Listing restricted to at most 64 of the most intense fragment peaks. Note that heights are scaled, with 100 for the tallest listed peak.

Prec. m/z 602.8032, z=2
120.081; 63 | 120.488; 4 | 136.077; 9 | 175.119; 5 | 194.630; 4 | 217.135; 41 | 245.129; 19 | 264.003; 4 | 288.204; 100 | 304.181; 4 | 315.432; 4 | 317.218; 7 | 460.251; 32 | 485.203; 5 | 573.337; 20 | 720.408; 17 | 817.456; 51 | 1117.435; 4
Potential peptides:
1) [Gln->pyro-Glu]-QEFPFIGDIR	almost certain, 99%
Mods: cyclisation to pyroglutamate on the N-terminus | Formula: C57H81N13O16 | Calculated mass: 1203.5924 Da | Precursor mass error: -0.5 ppm | Matched intensity: 90% | Cleavages seen: 6 of 9 | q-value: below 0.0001 | From protein: Probable 4-aminobutyrate aminotransferase (gabT, P94427) | Neutral mass: 1203.592 Da
What each peak is: immonium F = 120.081, y1 = 175.119, internal-FP-CO = 217.135, internal-FP = 245.129, y2 = 288.204, y4 = 460.251, b4 = 485.203, y5 = 573.337, y6 = 720.408, y7 = 817.456

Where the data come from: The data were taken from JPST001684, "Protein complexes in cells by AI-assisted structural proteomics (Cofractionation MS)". Species: Bacillus subtilis subsp. subtilis str. 168. The sample: strain: 168. Peptides were produced with trypsin as the protease. The instrument used was Q Exactive.